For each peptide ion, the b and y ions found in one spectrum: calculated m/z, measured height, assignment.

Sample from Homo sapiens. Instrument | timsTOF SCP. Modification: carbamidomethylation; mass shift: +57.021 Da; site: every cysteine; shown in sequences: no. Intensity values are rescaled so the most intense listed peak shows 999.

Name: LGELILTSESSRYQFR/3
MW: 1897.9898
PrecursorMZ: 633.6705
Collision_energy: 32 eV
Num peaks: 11
300.155 460 b3
413.239 242 b4
526.324 386 b5
580.278 766 y9++
613.309 475 y4
630.802 485 y10++
687.344 999 y11++
743.886 460 y12++
800.428 396 y13++
864.949 311 y14++
893.460 594 y15++

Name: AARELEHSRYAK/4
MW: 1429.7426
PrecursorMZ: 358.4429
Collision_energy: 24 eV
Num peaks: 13
299.183 446 b3
381.206 475 y6++
381.213 248 y3
428.225 340 b4
445.728 549 y7++
537.314 269 y4
541.309 425 b5
607.307 719 b10++
624.346 999 y5
670.352 290 b6
761.405 234 y6
890.448 177 y7
1003.532 255 y8

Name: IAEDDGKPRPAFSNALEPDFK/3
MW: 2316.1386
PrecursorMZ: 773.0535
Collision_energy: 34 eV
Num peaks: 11
294.181 935 y2
314.171 321 b3
506.261 606 y4
601.246 720 b6
729.341 507 b7
748.388 328 y6
785.386 978 b15++
841.928 999 b16++
944.981 457 y17++
1012.490 407 b19++
1067.016 671 y19++

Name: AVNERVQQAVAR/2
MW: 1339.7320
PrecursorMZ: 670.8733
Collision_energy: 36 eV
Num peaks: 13
285.156 816 b3
345.224 578 y3
414.198 669 b4
416.262 586 y4
544.320 586 y5
570.299 935 b5
669.368 330 b6
672.379 990 y6
771.447 660 y7
797.426 660 b7
925.485 999 b8
996.522 871 b9
1095.591 495 b10

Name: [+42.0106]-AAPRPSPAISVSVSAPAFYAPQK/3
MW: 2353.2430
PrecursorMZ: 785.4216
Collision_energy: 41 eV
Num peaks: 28
275.171 679 y2
303.666 253 y5++
360.195 526 b7++
372.224 593 y3
438.246 393 b4
443.261 593 y4
452.256 999 b9++
461.245 919 y8++
495.772 992 b10++
496.764 972 y9++
545.306 746 b11++
588.822 873 b12++
589.814 506 y11++
606.325 653 y5
622.331 446 b6
681.872 826 b14++
753.393 420 y6
790.421 826 b8
824.430 493 y7
903.505 393 b9
921.483 579 y8
990.537 519 b10
992.520 506 y9
1079.552 286 y10
1089.605 426 b11
1176.637 320 b12
1178.620 526 y11
1265.652 553 y12